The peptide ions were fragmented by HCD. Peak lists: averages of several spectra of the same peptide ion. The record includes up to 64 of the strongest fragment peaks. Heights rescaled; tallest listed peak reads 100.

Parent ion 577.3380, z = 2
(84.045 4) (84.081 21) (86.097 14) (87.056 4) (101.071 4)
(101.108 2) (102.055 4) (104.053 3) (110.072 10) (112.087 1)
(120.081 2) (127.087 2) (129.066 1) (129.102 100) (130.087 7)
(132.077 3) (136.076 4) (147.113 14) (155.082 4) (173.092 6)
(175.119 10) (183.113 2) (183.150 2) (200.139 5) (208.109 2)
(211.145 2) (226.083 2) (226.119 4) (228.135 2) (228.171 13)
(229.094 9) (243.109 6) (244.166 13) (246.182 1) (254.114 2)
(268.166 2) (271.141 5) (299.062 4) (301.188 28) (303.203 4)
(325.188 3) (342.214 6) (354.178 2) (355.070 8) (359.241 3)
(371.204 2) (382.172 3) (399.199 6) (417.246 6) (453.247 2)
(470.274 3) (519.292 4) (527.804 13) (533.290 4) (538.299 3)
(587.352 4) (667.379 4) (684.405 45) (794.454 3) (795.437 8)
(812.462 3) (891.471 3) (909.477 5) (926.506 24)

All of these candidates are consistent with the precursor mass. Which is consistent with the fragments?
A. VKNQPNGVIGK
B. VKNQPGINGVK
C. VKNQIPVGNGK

B = VKNQPGINGVK. Matched fragment ions of the b and y series: 9 for A, 12 for B and 8 for C.

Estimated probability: 99%
Assignments:
imm Q-17 84.045
imm K-17 84.081
imm L/I 86.097
imm N 87.056
imm Q 101.071
imm K 101.108
y1-18 129.102
y1-17 130.087
y1 147.113
b2-17 211.145
b2 228.171
y2 246.182
int(PGI) 268.166
int(NGV) 271.141
y3 303.203
b3-17 325.188
b3 342.214
int(KNQ) 371.204
y4 417.246
b4-17 453.247
b4 470.274
y10-17^2+ 519.292
y10^2+ 527.804
int(PGINGV) 538.299
y6 587.352
y7-17 667.379
y7 684.405
y8-17 795.437
y8 812.462
b9-17 891.471
y9-17 909.477
y9 926.506